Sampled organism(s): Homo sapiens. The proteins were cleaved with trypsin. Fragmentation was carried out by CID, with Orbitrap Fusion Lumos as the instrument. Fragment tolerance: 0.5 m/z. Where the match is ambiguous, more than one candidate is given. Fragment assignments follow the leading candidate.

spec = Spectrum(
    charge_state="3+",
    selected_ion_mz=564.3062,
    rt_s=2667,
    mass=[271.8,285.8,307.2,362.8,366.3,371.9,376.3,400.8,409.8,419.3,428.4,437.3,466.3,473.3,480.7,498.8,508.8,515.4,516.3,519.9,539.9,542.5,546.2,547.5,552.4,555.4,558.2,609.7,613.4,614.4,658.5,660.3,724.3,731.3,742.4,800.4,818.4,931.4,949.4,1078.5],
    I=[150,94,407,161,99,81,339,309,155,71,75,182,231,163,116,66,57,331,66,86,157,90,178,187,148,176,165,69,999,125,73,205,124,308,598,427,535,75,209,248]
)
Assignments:
m/z 376.3: y1
m/z 473.3: y2
m/z 271.8: y3^2
m/z 613.4: y4
m/z 307.2: y4^2
m/z 742.4: y5
m/z 371.9: y5^2
m/z 437.3: y6^2
m/z 480.7: y7^2
m/z 660.3: b4
m/z 731.3: b5
m/z 366.3: b5^2
m/z 818.4: b6
m/z 409.8: b6^2
m/z 949.4: b7
m/z 1078.5: b8
m/z 539.9: b8^2
m/z 609.7: b10^2
m/z 658.5: b11^2
m/z 724.3: y5-H2O
m/z 428.4: y6-H2O^2
m/z 800.4: b6-H2O
m/z 400.8: b6-H2O^2
m/z 931.4: b7-H2O
m/z 466.3: b7-H2O^2
m/z 558.2: prec-H2O^3
m/z 614.4: y4 13C
Call: [TMT6plex]-TSLEASMEAS[Dehydrated]PK[TMT6plex]
Assignment confidence: fairly high
Modified residues: a TMT 6/10/11-plex tag on the N-terminus, dehydration on S10 and a TMT 6/10/11-plex tag on K12 | Precursor error: -2.7 ppm | Cleavages seen: 8 of 11